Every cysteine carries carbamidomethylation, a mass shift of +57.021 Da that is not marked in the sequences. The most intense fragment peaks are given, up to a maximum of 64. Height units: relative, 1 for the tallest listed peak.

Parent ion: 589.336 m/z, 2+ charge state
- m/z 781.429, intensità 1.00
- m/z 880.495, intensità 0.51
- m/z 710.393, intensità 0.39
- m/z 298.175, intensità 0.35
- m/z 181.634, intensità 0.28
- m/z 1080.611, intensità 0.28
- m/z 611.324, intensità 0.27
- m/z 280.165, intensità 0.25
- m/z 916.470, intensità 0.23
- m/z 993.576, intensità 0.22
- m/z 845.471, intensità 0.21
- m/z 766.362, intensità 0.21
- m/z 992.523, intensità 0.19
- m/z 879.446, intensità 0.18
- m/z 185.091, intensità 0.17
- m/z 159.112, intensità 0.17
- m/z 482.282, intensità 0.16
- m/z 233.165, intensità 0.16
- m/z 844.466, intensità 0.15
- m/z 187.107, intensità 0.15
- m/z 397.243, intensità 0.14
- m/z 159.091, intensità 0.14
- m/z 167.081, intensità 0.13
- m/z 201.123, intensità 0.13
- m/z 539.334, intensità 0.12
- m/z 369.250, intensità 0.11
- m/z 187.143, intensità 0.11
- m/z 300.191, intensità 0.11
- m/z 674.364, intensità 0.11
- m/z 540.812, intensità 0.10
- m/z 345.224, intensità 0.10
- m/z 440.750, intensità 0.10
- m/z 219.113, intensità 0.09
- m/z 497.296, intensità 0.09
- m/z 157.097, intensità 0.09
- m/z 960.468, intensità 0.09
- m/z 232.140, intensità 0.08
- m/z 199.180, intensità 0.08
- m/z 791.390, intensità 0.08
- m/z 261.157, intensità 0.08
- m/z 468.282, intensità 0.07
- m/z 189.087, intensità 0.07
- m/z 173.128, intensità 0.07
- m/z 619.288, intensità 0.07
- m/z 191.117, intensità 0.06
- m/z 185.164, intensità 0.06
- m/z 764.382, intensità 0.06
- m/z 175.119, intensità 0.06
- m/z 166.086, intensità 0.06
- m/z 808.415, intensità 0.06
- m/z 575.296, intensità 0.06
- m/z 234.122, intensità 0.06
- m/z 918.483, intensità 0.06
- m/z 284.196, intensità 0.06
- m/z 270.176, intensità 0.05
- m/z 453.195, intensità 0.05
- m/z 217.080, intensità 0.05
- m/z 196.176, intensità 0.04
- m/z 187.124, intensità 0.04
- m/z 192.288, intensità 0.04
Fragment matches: 175.119 (y1 +R), 232.140 (y2 +G), 345.224 (y3 +L), 482.282 (y4 +H), 611.324 (y5 +E), 710.393 (y6 +V), 781.429 (y7 +A), 880.495 (y8 +V), 440.750 (y8++), 993.576 (y9 +L), 497.296 (y9++), 1080.611 (y10 +S), 540.812 (y10++), 185.091 (b2 +PS), 298.175 (b3 +L), 397.243 (b4 +V), 468.282 (b5 +A), 167.081 (b2-H2O), 280.165 (b3-H2O), 157.097 (a2), 369.250 (a4), 173.128 (SL-CO internal), 201.123 (SL internal), 284.196 (LVA internal), 300.191 (SLV internal)
Top hit: PSLVAVEHLGR
Confidence in the match: secure, 99%
Other possibilities: none
Formula: C52H88N16O15; Cleavages seen: 10 of 10; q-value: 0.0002; From protein: Inactive metallocarboxypeptidase ECM14 (ECM14, P38836); Species: Saccharomyces cerevisiae; Measured neutral mass: 1176.657 Da; Termini: one end was not made by the enzyme; Order not fixed by the main ion series: none

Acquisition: This sample is of Saccharomyces cerevisiae origin. Sample details: strain: BY4741; material: isolated vacuoles; genotype: wild type; time: stationary phase. For digestion, trypsin was used. The mass spectrometer used was Orbitrap Eclipse, with HCD as the fragmentation method.